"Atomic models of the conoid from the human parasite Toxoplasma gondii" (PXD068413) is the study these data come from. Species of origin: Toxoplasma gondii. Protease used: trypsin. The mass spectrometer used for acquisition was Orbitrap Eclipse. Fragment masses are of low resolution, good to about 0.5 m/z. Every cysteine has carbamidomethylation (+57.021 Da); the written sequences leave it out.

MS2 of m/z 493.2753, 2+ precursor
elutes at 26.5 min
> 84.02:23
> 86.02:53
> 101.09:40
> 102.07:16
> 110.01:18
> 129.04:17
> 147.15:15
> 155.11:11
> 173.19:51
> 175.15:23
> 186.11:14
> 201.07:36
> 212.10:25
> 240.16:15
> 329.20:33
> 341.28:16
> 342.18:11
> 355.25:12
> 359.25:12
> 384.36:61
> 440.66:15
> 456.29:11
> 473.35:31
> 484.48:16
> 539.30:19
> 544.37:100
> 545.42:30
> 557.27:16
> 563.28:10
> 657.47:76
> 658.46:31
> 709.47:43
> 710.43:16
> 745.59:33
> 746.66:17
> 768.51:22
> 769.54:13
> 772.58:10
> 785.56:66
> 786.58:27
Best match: AEQLANALR
How sure: 99%
Other candidates: nothing close
Modified residues: none
Precursor error: +0.8 ppm
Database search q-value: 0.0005
Protein: Cyclic nucleotide-binding domain-containing protein (TGME49_219070, S8EN17)
Position in protein: 119-127
Protein's organism: Toxoplasma gondii
Order not shown by the fragments: A1-E2, A7-L8
Assignments: 86.02 is imm(L/I), 173.19 is a2, 175.15 is y1, 201.07 is b2, 329.20 is b3, 341.28 is y3-H2O, 359.25 is y3, 456.29 is y4-NH3, 473.35 is y4, 484.48 is precursor-H2O++, 544.37 is y5, 545.42 is y5 isotope, 657.47 is y6, 658.46 is y6 isotope, 768.51 is y7-NH3, 769.54 is y7-NH3 isotope, 785.56 is y7, 786.58 is y7 isotope